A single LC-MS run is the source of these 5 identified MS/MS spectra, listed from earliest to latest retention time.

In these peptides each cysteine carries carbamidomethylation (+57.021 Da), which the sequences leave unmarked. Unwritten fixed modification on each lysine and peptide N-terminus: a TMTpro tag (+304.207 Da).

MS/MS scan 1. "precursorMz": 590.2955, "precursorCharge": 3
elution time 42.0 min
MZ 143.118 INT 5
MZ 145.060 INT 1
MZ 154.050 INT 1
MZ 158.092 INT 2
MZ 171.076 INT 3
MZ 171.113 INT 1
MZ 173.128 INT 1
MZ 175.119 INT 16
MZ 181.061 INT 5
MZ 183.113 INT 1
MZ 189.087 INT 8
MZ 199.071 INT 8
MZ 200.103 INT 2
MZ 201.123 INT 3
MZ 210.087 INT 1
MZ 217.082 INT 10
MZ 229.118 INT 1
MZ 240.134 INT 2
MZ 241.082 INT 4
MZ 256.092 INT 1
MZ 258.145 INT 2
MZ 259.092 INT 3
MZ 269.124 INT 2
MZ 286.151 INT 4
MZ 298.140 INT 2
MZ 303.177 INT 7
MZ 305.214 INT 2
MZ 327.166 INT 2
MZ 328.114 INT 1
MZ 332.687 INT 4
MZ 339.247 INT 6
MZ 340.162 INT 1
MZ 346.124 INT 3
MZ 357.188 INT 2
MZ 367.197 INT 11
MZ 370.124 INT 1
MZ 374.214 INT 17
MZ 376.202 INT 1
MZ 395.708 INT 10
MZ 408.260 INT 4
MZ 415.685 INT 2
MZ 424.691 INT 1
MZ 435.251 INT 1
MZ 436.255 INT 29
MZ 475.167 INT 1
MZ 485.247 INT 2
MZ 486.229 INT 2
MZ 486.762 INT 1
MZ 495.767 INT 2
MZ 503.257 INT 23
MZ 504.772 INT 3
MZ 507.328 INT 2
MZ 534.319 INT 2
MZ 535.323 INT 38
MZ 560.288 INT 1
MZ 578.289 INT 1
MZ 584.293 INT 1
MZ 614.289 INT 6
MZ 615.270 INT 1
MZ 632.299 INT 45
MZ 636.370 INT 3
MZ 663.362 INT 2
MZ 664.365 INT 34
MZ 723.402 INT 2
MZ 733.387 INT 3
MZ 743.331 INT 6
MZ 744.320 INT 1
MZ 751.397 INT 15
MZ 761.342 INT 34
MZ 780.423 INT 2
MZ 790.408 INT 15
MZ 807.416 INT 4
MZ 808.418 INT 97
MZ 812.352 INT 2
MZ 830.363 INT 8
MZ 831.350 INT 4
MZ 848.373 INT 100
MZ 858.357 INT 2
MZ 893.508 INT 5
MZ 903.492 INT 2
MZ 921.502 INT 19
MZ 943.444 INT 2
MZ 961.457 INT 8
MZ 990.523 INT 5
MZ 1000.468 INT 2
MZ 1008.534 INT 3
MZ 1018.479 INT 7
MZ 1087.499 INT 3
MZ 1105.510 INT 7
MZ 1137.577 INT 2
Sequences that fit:
- MVESGLSEEEAQR, near certain
Fragment annotation:
143.118: internal GL-CO
145.060: internal SG
158.092: y1-NH3
171.113: internal GL
173.128: internal LS-CO
175.119: y1
183.113: internal LS-H2O
189.087: internal ES-CO
199.071: internal ES-H2O
200.103: internal AQ
201.123: internal LS
217.082: internal ES
229.118: internal VE
240.134: internal SGL-H2O
241.082: internal EE-H2O
258.145: internal SGL
259.092: internal EE
286.151: y2-NH3
303.177: y2
305.214: cleaved tag
328.114: internal SEE-H2O
346.124: internal SEE
357.188: y3-NH3
374.214: y3
408.260: a1
415.685: y7-H2O 2+
424.691: y7 2+
436.255: b1
475.167: internal SEEE
485.247: y4-H2O
486.229: y4-NH3
503.257: y4
507.328: a2
535.323: b2
584.293: precursor-H2O 3+
614.289: y5-H2O
615.270: y5-NH3
632.299: y5
636.370: a3
664.365: b3
723.402: a4
733.387: b4-H2O
743.331: y6-H2O
744.320: y6-NH3
751.397: b4
761.342: y6
780.423: a5
790.408: b5-H2O
808.418: b5
830.363: y7-H2O
831.350: y7-NH3
848.373: y7
893.508: a6
903.492: b6-H2O
921.502: b6
943.444: y8-H2O
961.457: y8
990.523: b7-H2O
1000.468: y9-H2O
1008.534: b7
1018.479: y9
1087.499: y10-H2O
1105.510: y10
1137.577: b8

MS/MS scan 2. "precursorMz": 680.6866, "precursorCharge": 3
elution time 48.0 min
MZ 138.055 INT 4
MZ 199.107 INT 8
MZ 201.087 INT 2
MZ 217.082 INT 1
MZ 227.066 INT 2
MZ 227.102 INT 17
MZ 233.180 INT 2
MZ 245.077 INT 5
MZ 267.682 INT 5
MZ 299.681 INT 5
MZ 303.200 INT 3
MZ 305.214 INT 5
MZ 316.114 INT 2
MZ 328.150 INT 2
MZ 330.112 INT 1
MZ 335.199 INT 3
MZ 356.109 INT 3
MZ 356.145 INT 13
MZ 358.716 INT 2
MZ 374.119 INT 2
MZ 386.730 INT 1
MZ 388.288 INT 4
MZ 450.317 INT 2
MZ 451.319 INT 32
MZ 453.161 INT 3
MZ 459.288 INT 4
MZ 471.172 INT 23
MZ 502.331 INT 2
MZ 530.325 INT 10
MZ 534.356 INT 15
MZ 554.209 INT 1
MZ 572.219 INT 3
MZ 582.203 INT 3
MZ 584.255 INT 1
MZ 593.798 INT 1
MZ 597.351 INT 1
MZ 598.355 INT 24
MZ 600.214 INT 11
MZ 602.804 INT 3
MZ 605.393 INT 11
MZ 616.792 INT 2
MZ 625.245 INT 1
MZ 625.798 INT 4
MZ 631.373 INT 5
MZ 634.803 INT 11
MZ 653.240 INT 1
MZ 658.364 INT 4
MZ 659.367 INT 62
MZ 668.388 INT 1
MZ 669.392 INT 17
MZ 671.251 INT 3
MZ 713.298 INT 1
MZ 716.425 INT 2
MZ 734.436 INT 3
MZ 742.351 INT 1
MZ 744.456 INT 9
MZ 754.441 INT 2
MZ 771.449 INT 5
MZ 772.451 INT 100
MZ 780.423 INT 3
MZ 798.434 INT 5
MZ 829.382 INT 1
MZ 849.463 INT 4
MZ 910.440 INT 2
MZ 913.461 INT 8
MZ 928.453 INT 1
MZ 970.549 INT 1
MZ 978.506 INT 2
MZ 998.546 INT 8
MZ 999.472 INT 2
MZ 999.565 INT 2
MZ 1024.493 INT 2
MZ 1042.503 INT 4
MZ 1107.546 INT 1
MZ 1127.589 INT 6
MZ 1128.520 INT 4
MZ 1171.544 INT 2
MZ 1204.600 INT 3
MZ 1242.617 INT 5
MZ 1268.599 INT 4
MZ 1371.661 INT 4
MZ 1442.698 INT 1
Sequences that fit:
- PGAELPEEDEAM(ox)K, near certain
Fragment annotation:
199.107: internal PE-CO
201.087: internal AE
217.082: internal ED-CO
227.066: internal ED-H2O
227.102: internal PE
245.077: internal ED
267.682: y2-CH4SO 2+
299.681: y2 2+
303.200: y3-CH4SO 2+
305.214: cleaved tag
316.114: internal DEA
335.199: y3 2+
356.109: internal EED-H2O
356.145: internal PEE
374.119: internal EED
451.319: y1
459.288: b2
471.172: internal PEED
502.331: a3
530.325: b3
534.356: y2-CH4SO
598.355: y2
600.214: internal PEEDE
602.804: y8-CH4SO 2+
605.393: y3-CH4SO
625.798: y8-H2O 2+
631.373: a4
634.803: y8 2+
659.367: b4
669.392: y3
671.251: internal PEEDEA
734.436: y4-CH4SO
744.456: a5
754.441: b5-H2O
772.451: b5
780.423: y4-H2O
798.434: y4
849.463: y5-CH4SO
913.461: y5
970.549: a7
978.506: y6-CH4SO
998.546: b7
1024.493: y6-H2O
1042.503: y6
1107.546: y7-CH4SO
1127.589: b8
1171.544: y7
1204.600: y8-CH4SO
1242.617: b9
1268.599: y8
1371.661: b10
1442.698: b11

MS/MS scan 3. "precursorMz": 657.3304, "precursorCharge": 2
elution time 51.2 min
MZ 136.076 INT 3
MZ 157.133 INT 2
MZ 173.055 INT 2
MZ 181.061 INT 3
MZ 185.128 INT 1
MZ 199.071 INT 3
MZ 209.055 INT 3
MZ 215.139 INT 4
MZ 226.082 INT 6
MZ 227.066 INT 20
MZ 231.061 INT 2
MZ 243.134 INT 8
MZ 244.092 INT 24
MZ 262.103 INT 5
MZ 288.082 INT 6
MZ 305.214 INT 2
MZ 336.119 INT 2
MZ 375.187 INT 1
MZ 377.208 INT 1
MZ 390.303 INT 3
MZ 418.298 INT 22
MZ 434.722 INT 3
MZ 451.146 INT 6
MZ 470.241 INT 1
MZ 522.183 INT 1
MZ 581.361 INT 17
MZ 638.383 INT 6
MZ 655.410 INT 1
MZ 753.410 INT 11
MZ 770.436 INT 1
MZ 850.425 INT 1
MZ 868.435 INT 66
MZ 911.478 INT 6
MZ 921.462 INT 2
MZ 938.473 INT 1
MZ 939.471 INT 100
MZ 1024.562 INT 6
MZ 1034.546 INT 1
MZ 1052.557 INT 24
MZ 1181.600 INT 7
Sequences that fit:
- LYGDDALEN, near certain
Fragment annotation:
136.076: immonium Y
157.133: internal AL-CO
173.055: internal GD
185.128: internal AL
215.139: internal LE-CO
231.061: internal DD
243.134: internal LE
244.092: y2-H2O
262.103: y2
288.082: internal GDD
305.214: cleaved tag
336.119: internal YGD
375.187: y3
390.303: a1
418.298: b1
451.146: internal YGDD
581.361: b2
638.383: b3
753.410: b4
850.425: b5-H2O
868.435: b5
911.478: a6
921.462: b6-H2O
939.471: b6
1024.562: a7
1034.546: b7-H2O
1052.557: b7
1181.600: b8

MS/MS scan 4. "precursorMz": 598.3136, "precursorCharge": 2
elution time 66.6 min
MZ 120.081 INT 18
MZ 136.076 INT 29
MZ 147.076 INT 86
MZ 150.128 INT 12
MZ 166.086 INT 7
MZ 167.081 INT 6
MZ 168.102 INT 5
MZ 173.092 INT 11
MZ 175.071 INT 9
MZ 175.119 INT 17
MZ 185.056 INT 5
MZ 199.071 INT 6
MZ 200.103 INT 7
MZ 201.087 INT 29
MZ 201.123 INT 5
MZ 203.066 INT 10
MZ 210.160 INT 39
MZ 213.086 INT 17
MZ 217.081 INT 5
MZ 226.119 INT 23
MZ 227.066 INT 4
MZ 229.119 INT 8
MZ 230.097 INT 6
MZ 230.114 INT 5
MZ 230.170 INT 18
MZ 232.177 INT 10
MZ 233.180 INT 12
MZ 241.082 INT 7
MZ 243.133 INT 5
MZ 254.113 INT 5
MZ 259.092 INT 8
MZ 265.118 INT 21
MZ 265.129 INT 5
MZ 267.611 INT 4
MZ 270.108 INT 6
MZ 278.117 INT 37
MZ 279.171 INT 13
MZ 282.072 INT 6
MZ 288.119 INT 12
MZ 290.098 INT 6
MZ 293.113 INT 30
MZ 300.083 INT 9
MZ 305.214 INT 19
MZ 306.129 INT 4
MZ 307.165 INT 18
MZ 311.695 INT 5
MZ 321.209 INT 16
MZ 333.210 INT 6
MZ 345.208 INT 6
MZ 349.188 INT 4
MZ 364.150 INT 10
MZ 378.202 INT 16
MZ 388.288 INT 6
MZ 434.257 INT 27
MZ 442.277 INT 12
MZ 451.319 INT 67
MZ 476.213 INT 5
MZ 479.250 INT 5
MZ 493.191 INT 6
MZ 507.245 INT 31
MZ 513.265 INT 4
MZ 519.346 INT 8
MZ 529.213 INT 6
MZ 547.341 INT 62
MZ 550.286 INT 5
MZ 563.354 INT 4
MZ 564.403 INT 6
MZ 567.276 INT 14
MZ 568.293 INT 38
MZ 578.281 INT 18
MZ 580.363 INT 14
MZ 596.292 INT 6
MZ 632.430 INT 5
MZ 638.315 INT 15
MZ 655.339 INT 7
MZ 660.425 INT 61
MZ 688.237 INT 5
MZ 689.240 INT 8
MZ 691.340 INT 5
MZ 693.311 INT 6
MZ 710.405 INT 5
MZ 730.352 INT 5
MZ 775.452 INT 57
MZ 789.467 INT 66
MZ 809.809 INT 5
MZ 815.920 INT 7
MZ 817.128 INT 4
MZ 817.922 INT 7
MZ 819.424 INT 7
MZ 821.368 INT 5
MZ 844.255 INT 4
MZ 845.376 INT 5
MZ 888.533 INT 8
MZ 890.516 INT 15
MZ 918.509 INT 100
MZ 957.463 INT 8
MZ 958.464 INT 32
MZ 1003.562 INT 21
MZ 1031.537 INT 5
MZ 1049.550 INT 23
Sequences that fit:
- ELLEEMQ, very likely
Fragment annotation:
147.076: y1
278.117: y2
305.214: cleaved tag
434.257: b1
519.346: a2
547.341: b2
632.430: a3
660.425: b3
789.467: b4
890.516: a5
918.509: b5
1031.537: b6-H2O
1049.550: b6

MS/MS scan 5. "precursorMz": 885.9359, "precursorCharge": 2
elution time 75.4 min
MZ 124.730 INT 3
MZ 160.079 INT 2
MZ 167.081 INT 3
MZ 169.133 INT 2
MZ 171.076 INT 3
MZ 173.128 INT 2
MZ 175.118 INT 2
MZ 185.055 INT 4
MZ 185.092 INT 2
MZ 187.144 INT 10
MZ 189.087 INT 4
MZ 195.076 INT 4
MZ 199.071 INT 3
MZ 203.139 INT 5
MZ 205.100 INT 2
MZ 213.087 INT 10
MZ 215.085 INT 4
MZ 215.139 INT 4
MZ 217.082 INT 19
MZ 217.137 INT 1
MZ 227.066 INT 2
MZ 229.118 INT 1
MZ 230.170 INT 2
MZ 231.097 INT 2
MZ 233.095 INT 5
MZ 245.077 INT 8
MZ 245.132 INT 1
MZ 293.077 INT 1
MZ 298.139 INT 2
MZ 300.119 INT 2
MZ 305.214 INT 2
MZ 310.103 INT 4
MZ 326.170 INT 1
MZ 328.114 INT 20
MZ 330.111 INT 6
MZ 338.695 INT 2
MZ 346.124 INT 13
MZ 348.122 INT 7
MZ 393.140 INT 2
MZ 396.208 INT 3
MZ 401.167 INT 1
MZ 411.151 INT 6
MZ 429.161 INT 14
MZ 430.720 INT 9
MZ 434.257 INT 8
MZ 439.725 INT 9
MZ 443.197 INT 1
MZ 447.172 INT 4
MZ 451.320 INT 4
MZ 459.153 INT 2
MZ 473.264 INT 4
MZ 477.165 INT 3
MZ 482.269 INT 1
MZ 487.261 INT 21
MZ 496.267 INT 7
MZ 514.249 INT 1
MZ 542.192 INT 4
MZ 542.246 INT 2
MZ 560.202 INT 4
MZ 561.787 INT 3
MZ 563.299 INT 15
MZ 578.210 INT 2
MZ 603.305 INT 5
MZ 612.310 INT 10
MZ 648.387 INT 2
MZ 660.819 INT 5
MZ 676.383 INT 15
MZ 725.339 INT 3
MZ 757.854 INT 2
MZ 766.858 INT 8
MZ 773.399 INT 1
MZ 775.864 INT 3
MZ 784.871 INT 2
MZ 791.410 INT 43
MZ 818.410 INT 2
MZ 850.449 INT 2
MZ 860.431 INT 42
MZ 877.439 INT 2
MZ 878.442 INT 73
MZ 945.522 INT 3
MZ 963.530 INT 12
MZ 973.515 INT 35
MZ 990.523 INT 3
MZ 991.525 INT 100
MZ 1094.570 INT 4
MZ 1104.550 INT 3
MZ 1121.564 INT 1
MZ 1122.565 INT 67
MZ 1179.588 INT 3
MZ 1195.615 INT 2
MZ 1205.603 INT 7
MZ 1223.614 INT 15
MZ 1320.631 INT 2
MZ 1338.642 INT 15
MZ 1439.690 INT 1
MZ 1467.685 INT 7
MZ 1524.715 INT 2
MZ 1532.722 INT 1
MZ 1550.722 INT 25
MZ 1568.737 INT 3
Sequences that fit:
- EELDSLMTDETIA, near certain
Fragment annotation:
187.144: internal TI-CO
189.087: internal TD-CO
199.071: internal TD-H2O
203.139: y2
205.100: internal MT-CO
213.087: internal ET-H2O
215.085: internal MT-H2O
215.139: internal TI
217.082: internal TD
217.137: internal LM-CO
227.066: internal DE-H2O
229.118: internal LD
231.097: internal ET
233.095: internal MT
245.077: internal DE
245.132: internal LM
305.214: cleaved tag
328.114: internal TDE-H2O
330.111: internal MTD-H2O
346.124: internal TDE
348.122: internal MTD
434.257: b1
447.172: internal TDET
477.165: internal MTDE
563.299: b2
648.387: a3
676.383: b3
773.399: b4-H2O
791.410: b4
850.449: a5
860.431: b5-H2O
878.442: b5
963.530: a6
973.515: b6-H2O
991.525: b6
1094.570: a7
1104.550: b7-H2O
1122.565: b7
1195.615: a8
1205.603: b8-H2O
1223.614: b8
1320.631: b9-H2O
1338.642: b9
1439.690: a10
1467.685: b10
1550.722: b11-H2O
1568.737: b11

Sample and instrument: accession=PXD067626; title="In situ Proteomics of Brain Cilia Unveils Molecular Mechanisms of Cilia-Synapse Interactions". Origin (species): Mus musculus. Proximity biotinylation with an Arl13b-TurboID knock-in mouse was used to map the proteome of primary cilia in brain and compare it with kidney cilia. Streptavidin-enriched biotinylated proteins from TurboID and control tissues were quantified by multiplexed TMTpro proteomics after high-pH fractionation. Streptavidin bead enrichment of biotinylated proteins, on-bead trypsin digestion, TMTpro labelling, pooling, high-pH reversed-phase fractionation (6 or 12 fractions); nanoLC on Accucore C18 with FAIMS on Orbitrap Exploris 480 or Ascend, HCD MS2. The sample: extract: streptavidin-enriched biotinylated proteins; fraction: fraction 1. Protease: trypsin. Fragmentation method: HCD.